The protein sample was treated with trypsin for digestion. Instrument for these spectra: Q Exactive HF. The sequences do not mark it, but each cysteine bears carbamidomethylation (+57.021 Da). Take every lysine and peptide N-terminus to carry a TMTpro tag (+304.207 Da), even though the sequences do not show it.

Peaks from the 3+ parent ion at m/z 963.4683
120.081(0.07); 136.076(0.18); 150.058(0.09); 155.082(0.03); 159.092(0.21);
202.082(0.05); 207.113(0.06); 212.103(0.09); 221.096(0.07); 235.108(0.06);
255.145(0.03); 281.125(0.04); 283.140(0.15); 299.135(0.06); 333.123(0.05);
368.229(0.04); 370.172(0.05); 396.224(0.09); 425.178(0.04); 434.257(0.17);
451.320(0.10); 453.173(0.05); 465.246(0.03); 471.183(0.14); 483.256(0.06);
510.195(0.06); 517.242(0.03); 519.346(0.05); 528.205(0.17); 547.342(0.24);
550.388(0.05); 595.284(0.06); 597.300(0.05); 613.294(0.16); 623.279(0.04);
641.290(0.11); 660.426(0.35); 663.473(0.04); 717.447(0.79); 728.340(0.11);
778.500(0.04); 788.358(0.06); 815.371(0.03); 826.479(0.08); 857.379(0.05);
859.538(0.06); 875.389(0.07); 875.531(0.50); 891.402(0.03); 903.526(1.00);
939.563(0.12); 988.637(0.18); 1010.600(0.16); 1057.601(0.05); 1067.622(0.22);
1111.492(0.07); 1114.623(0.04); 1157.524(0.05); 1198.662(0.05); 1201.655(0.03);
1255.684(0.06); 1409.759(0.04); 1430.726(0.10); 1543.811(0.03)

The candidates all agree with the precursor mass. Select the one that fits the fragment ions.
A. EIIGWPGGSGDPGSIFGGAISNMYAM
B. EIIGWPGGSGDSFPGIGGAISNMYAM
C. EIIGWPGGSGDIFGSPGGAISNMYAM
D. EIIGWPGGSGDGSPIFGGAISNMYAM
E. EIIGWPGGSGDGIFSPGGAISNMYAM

Chosen: E (EIIGWPGGSGDGIFSPGGAISNMYAM). Compare the matched b and y ions: 10 for A, 10 for B, 11 for C, 11 for D and 13 for E.

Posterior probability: 99%
Fragment ions:
120.081	imm(F)
136.076	imm(Y)
150.058	y1
155.082	internal-PG
159.092	imm(W)
202.082	internal-SN
207.113	internal-FS-CO
212.103	internal-PGG
221.096	y2
235.108	internal-FS
283.140	internal-PGGA
299.135	internal-PGGS
333.123	internal-SNM
396.224	internal-PGGAI
434.257	b1
471.183	internal-PGGSGD
483.256	internal-PGGAIS
519.346	a2
547.342	b2
660.426	b3
717.447	b4
875.531	a5
903.526	b5
1057.601	b7
1111.492	y11
1114.623	b8
1201.655	b9
1430.726	b12
1543.811	b13